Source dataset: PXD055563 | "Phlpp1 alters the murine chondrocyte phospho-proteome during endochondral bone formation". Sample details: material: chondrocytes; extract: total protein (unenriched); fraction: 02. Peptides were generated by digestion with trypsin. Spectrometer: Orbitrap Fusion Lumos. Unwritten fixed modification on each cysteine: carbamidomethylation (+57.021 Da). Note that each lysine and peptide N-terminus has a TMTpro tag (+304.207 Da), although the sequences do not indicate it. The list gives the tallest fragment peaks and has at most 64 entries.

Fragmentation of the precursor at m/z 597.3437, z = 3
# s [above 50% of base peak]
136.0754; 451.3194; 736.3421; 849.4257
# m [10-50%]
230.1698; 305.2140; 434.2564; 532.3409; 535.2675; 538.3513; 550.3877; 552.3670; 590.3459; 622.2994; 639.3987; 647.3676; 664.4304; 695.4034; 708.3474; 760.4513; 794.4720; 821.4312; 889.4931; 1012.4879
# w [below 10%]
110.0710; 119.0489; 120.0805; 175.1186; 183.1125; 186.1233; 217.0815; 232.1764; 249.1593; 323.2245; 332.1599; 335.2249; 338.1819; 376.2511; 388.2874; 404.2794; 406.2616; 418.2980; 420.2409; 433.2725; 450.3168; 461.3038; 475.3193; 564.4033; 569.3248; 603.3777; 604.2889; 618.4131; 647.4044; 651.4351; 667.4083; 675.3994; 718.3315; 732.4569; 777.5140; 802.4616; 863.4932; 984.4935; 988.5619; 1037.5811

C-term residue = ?
Lysine, i.e. K.

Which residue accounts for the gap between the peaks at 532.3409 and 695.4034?
The distance between the peaks is 163.0625, which fits the residue mass of tyrosine (Y), 163.0633.

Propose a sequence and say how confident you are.
* GAVYVSEELSK (0.95)

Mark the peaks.
Imm-Y at 136.0754; tag ion at 305.2140; b2 at 433.2725; y1 at 451.3194; b3 at 532.3409; y2 at 538.3513; y3 at 651.4351; a4 at 667.4083; b4 at 695.4034; b5 at 794.4720; b6-H2O at 863.4932
Probably co-isolated: DDSNLYINVK, charge 3, m/z 597.00; its peaks: b2 at 535.2675; y2 at 550.3877; b3 at 622.2994; y3 at 664.4304; b4 at 736.3421; y4 at 777.5140; b5 at 849.4257; b6 at 1012.4879